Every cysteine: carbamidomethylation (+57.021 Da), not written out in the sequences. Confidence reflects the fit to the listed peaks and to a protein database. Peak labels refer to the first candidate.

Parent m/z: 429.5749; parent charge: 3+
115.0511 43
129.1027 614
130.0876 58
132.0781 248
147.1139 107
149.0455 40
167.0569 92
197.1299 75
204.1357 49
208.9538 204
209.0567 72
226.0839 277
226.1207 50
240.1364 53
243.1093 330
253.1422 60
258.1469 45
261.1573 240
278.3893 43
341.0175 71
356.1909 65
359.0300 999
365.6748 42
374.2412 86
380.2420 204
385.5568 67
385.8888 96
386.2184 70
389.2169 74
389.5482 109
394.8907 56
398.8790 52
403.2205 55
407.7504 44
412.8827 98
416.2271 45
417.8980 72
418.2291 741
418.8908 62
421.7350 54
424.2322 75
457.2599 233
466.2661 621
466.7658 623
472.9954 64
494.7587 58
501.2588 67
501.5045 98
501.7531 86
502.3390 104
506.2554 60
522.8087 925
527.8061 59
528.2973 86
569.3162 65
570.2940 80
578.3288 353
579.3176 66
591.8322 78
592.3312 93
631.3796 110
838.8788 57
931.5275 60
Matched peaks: 147.11 y1 +K, 204.14 y2 +G, 261.16 y3 +G, 374.24 y4 +L, 502.34 y5 +K, 631.38 y6 +E, 380.24 y7++ +K, 931.53 y9 +GD, 466.27 y9++, 522.81 y10++ +I, 243.11 b2 +NQ, 356.19 b3 +I, 129.10 y1-H2O, 130.09 y1-NH3, 457.26 y9-H2O++, 578.33 y11-NH3++, 226.08 b2-NH3, 466.77 y9++ iso1
Sequence: NQIGDKEKLGGK
Confidence: 0.99
Theoretical neutral mass: 1285.6990 Da
Precursor mass error: +3.0 ppm
Matched intensity: 51%
Cleavages seen: 9 of 11
Neutral mass: 1285.703 Da
Order not shown by the fragments: N1-Q2, G4-D5

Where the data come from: Source organism: Homo sapiens. Digestion: trypsin. Fragmentation | HCD.